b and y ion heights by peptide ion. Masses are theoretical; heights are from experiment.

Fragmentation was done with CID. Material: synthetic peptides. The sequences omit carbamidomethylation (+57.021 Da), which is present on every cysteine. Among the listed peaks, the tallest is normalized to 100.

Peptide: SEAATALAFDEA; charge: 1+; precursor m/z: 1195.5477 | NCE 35
<pre>
1106.500; 100 (b11)
979.473; 6 (y10)
977.457; 43 (b10)
908.436; 7 (y9)
862.430; 42 (b9)
837.399; 10 (y8)
736.351; 9 (y7)
715.362; 36 (b8)
665.314; 17 (y6)
644.325; 19 (b7)
552.230; 2 (y5)
531.241; 5 (b6)
481.193; 3 (y4)
</pre>

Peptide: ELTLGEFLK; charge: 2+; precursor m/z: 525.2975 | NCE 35
<pre>
903.482; 1 (b8)
807.461; 19 (y7)
706.413; 18 (y6)
593.329; 100 (y5)
536.308; 9 (y4)
457.266; 2 (b4)
407.265; 20 (y3)
404.234; 21 (y7(2+))
344.182; 2 (b3)
260.197; 4 (y2)
243.134; 5 (b2)
</pre>

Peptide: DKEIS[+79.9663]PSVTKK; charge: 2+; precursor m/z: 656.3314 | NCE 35
<pre>
1165.550; 9 (b10)
1068.534; 10 (y9)
1037.455; 2 (b9)
939.491; 13 (y8)
936.407; 2 (b8)
826.407; 21 (y7)
598.818; 100 (y10(2+))
583.279; 6 (b10(2+))
562.356; 39 (y5)
534.770; 3 (y9(2+))
519.231; 1 (b9(2+))
486.256; 28 (b4)
475.324; 19 (y4)
468.707; 6 (b8(2+))
376.255; 7 (y3)
373.172; 13 (b3)
330.208; 1 (y6(2+))
275.208; 2 (y2)
244.129; 10 (b2)
</pre>

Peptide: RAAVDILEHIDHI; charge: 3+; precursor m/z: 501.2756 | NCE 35
<pre>
876.457; 10 (y7)
868.489; 23 (b8)
763.373; 49 (y6)
739.446; 29 (b7)
685.862; 3 (b12(2+))
637.841; 3 (y11(2+))
634.331; 49 (y5)
626.362; 100 (b6)
617.333; 25 (b11(2+))
602.322; 2 (y10(2+))
559.819; 1 (b10(2+))
552.788; 2 (y9(2+))
513.278; 38 (b5)
495.274; 11 (y8(2+))
438.732; 16 (y7(2+))
434.748; 12 (b8(2+))
398.251; 4 (b4)
384.188; 2 (y3)
382.190; 9 (y6(2+))
370.227; 14 (b7(2+))
317.669; 11 (y5(2+))
313.685; 6 (b6(2+))
299.183; 2 (b3)
269.161; 4 (y2)
249.140; 1 (y4(2+))
228.146; 1 (b2)
199.629; 3 (b4(2+))
</pre>

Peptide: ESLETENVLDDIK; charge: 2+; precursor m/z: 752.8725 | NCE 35
<pre>
1358.632; 19 (b12)
1288.663; 6 (y11)
1245.548; 9 (b11)
1175.579; 33 (y10)
1130.521; 12 (b10)
1046.536; 100 (y9)
1015.494; 16 (b9)
945.489; 47 (y8)
902.410; 17 (b8)
816.446; 66 (y7)
803.342; 11 (b7)
702.403; 28 (y6)
689.299; 17 (b6)
688.351; 16 (y12(2+))
644.835; 31 (y11(2+))
603.335; 72 (y5)
588.293; 11 (y10(2+))
560.256; 5 (b5)
523.772; 3 (y9(2+))
490.251; 53 (y4)
473.248; 3 (y8(2+))
459.209; 14 (b4)
408.727; 3 (y7(2+))
375.224; 17 (y3)
330.166; 5 (b3)
260.197; 12 (y2)
</pre>

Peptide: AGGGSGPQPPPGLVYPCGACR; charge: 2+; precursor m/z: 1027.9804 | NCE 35
<pre>
1880.842; 1 (b20)
1720.811; 2 (b19)
1668.798; 2 (y15)
1592.753; 2 (b17)
1443.687; 100 (y13)
1346.634; 12 (y12)
1335.669; 32 (b15)
1249.582; 7 (y11)
1172.606; 24 (b14)
1152.529; 2 (y10)
1095.507; 5 (y9)
1073.537; 6 (b13)
992.462; 11 (y20(2+))
982.423; 21 (y8)
963.951; 19 (y19(2+))
960.453; 6 (b12)
935.440; 10 (y18(2+))
906.930; 6 (y17(2+))
903.432; 2 (b11)
883.355; 38 (y7)
863.414; 13 (y16(2+))
834.903; 11 (y15(2+))
806.379; 4 (b10)
786.377; 2 (y14(2+))
722.347; 24 (y13(2+))
720.292; 63 (y6)
709.326; 4 (b9)
673.821; 3 (y12(2+))
625.294; 5 (y11(2+))
623.239; 3 (y5)
612.274; 19 (b8)
576.768; 8 (y10(2+))
484.215; 2 (b7)
463.208; 2 (y4)
406.187; 1 (y3)
387.162; 2 (b6)
335.150; 1 (y2)
</pre>

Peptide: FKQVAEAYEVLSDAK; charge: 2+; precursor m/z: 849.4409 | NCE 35
<pre>
1551.769; 14 (b14)
1550.806; 1 (y14)
1480.732; 31 (b13)
1422.711; 32 (y13)
1365.705; 7 (b12)
1294.652; 56 (y12)
1278.673; 20 (b11)
1195.584; 100 (y11)
1165.589; 26 (b10)
1124.547; 64 (y10)
1066.520; 21 (b9)
995.504; 65 (y9)
937.478; 15 (b8)
924.467; 45 (y8)
776.388; 5 (b14(2+))
775.907; 11 (y14(2+))
774.414; 29 (b7)
761.404; 27 (y7)
740.870; 4 (b13(2+))
711.859; 3 (y13(2+))
703.377; 40 (b6)
683.356; 3 (b12(2+))
647.830; 3 (y12(2+))
639.840; 3 (b11(2+))
632.361; 26 (y6)
598.296; 2 (y11(2+))
583.298; 2 (b10(2+))
574.335; 22 (b5)
562.777; 2 (y10(2+))
533.764; 4 (b9(2+))
533.293; 24 (y5)
503.298; 21 (b4)
498.256; 1 (y9(2+))
469.243; 2 (b8(2+))
420.209; 22 (y4)
404.229; 8 (b3)
387.711; 11 (b7(2+))
333.177; 5 (y3)
276.171; 15 (b2)
</pre>

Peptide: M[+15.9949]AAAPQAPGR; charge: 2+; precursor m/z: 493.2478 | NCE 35
<pre>
767.416; 13 (y8)
696.379; 100 (y7)
657.302; 3 (b7)
625.342; 14 (y6)
586.265; 15 (b6)
458.207; 2 (b5)
419.730; 4 (y9(2+))
400.230; 22 (y4)
384.212; 15 (y8(2+))
361.154; 8 (b4)
348.693; 9 (y7(2+))
329.193; 4 (y3)
290.117; 39 (b3)
219.080; 34 (b2)
175.119; 1 (y1)
</pre>

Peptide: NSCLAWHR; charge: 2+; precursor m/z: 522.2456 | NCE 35
<pre>
869.372; 27 (b7)
842.409; 46 (y6)
732.313; 7 (b6)
682.378; 68 (y5)
569.294; 100 (y4)
546.234; 12 (b5)
498.257; 93 (y3)
475.197; 12 (b4)
465.224; 66 (y7(2+))
421.708; 63 (y6(2+))
362.113; 34 (b3)
312.178; 49 (y2)
202.082; 10 (b2)
175.119; 20 (y1)
</pre>

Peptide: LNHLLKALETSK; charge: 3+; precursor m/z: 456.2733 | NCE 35
<pre>
790.493; 10 (b7)
719.456; 14 (b6)
648.356; 83 (y6)
627.364; 80 (y11(2+))
610.854; 7 (b11(2+))
591.361; 3 (b5)
577.319; 100 (y5)
570.343; 5 (y10(2+))
567.338; 7 (b10(2+))
516.814; 17 (b9(2+))
501.813; 31 (y9(2+))
478.277; 17 (b4)
464.235; 61 (y4)
395.750; 71 (b7(2+))
388.729; 8 (y7(2+))
365.193; 10 (b3)
360.232; 80 (b6(2+))
335.193; 27 (y3)
324.682; 3 (y6(2+))
289.163; 7 (y5(2+))
234.145; 19 (y2)
147.113; 5 (y1)
</pre>

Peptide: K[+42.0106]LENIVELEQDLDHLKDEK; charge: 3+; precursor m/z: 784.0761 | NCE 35
<pre>
1581.801; 2 (b13)
1353.690; 1 (b11)
1112.558; 2 (y9)
1110.604; 2 (b9)
1102.558; 5 (b18(2+))
1090.558; 15 (y18(2+))
1038.036; 21 (b17(2+))
1034.016; 100 (y17(2+))
997.531; 3 (y8)
981.562; 2 (b8)
980.523; 2 (b16(2+))
969.494; 25 (y16(2+))
912.473; 9 (y15(2+))
884.447; 2 (y7)
868.477; 2 (b7)
855.931; 30 (y14(2+))
806.397; 6 (y13(2+))
769.420; 6 (y6)
741.875; 6 (y12(2+))
739.435; 2 (b6)
685.333; 2 (y11(2+))
640.366; 7 (b5)
632.361; 2 (y5)
620.812; 1 (y10(2+))
527.282; 2 (b4)
519.277; 2 (y4)
499.269; 2 (y8(2+))
413.239; 4 (b3)
391.182; 2 (y3)
385.214; 4 (y6(2+))
284.197; 6 (b2)
276.155; 4 (y2)
</pre>

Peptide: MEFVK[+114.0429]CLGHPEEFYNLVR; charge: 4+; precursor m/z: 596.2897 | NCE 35
<pre>
1166.584; 1 (y9)
1054.982; 2 (b16(2+))
998.440; 37 (b15(2+))
941.419; 33 (b14(2+))
940.489; 1 (y7)
938.462; 1 (y14(2+))
859.887; 63 (b13(2+))
817.393; 16 (y13(2+))
811.446; 7 (y6)
786.353; 45 (b12(2+))
751.037; 32 (y17(3+))
749.365; 3 (b5)
737.378; 18 (y12(2+))
721.831; 5 (b11(2+))
708.023; 100 (y16(3+))
680.836; 25 (y11(2+))
665.962; 43 (b15(3+))
664.378; 22 (y5)
659.000; 10 (y15(3+))
657.310; 4 (b10(2+))
652.325; 2 (y10(2+))
627.948; 14 (b14(3+))
625.977; 30 (y14(3+))
608.784; 8 (b9(2+))
583.796; 14 (y9(2+))
573.594; 21 (b13(3+))
545.265; 6 (y13(3+))
540.254; 2 (b8(2+))
535.269; 3 (y8(2+))
524.571; 11 (b12(3+))
511.744; 5 (b7(2+))
507.227; 12 (b4)
501.314; 91 (y4)
491.921; 2 (y12(3+))
481.557; 4 (b11(3+))
470.748; 3 (y7(2+))
455.202; 3 (b6(2+))
438.542; 1 (b10(3+))
435.219; 4 (y10(3+))
408.159; 11 (b3)
406.227; 5 (y6(2+))
387.271; 37 (y3)
375.186; 7 (b5(2+))
332.692; 11 (y5(2+))
274.187; 24 (y2)
261.090; 18 (b2)
251.161; 5 (y4(2+))
175.119; 3 (y1)
</pre>

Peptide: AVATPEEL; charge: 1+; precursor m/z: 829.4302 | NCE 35
<pre>
698.336; 25 (b7)
659.325; 12 (y6)
588.288; 22 (y5)
569.293; 4 (b6)
487.240; 100 (y4)
343.198; 2 (b4)
261.145; 1 (y2)
</pre>